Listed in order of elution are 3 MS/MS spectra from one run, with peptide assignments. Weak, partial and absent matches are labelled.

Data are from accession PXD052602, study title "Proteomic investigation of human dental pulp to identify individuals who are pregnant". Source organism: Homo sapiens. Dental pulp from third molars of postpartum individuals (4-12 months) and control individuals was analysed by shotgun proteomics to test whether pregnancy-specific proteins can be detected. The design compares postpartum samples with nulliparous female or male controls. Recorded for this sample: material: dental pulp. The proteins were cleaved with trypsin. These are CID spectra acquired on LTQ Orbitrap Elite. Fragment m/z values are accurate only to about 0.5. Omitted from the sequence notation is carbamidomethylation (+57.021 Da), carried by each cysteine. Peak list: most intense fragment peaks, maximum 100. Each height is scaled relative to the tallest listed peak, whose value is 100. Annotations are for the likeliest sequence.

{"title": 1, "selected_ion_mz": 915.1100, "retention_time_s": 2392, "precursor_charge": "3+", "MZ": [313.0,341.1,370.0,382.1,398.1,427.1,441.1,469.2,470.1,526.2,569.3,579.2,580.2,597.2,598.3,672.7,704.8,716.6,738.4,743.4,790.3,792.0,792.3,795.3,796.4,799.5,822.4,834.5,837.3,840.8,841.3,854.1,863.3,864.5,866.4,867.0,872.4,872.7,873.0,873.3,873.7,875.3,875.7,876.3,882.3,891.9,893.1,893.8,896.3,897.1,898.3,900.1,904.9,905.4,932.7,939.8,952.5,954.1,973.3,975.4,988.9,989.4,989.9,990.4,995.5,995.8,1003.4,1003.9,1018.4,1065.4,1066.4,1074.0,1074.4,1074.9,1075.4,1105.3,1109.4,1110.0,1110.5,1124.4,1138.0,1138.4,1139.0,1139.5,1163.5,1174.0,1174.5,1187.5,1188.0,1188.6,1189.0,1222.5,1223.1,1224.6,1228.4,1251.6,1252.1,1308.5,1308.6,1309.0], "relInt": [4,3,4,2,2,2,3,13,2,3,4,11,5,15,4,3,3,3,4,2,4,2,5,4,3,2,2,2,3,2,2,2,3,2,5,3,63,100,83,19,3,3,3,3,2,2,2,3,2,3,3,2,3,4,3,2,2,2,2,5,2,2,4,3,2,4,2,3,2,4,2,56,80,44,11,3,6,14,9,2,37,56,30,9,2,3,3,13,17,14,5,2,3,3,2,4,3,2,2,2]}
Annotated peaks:
y7+: 790.3
y22++: 1074.0
y23++: 1138.0
y24++: 1187.5
y26+++: 872.4
Suggested sequence: ELQVQKTAEPAQPSSASGSGNSDDAIR
Reliability: 0.90
Modified residues: none
Chemical formula: C111H183N35O46
Matched intensity: 19%
Cleavages seen: 5 of 26
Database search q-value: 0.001
Stretches of unproven order: L2-Q3, K6-G20, N21-R27

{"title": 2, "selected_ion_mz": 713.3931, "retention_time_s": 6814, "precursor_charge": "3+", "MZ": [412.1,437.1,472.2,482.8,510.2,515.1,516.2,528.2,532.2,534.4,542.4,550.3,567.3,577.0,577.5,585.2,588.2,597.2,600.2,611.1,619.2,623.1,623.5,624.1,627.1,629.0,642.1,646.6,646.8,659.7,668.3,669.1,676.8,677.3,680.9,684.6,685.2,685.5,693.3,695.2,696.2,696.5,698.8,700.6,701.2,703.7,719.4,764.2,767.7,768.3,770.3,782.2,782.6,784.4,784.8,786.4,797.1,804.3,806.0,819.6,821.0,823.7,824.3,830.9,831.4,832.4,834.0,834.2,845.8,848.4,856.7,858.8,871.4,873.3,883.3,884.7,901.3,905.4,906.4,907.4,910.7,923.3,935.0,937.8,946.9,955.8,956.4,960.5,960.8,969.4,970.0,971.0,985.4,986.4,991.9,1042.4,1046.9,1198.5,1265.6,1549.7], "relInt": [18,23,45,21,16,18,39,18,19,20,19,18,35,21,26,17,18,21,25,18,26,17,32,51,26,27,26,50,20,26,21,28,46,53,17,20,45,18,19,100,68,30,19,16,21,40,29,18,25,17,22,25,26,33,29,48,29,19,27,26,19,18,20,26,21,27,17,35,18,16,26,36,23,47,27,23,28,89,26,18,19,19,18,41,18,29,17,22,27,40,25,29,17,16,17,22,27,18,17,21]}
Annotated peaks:
y7+: 786.4
y8+: 873.3
y10++: 550.3
y11++: 619.2
y14++: 784.4
y16++: 905.4
y17++: 969.4
b7+: 831.4
b10++: 577.0
b12++: 677.3
Suggested sequence: SLQELFLAHILSPWGAEVK
Reliability: 0.95
Modified residues: none
Chemical formula: C101H156N24O27
Matched intensity: 15%
Cleavages seen: 9 of 18
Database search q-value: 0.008
Stretches of unproven order: S1-L2, E4-L5, F6-L7, P13-K19

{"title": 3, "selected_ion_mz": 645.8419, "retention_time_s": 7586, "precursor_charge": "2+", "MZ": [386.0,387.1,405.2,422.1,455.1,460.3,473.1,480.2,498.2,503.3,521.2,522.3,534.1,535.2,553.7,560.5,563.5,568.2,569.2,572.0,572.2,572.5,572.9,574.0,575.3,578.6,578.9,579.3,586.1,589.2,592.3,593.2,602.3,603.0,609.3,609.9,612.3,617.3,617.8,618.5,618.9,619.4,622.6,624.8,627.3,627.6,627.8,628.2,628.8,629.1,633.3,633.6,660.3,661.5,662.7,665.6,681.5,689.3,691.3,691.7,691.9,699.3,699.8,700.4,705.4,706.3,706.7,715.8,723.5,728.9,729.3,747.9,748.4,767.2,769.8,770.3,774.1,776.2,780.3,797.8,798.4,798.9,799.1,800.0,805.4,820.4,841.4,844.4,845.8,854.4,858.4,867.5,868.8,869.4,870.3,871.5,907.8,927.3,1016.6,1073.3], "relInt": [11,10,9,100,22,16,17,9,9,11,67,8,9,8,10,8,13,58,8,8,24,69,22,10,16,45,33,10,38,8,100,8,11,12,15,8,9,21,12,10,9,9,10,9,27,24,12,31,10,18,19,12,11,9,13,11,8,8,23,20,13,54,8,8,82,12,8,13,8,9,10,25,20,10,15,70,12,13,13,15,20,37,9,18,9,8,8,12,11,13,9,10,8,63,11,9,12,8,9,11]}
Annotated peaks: nothing assigned
Suggested sequence: not identified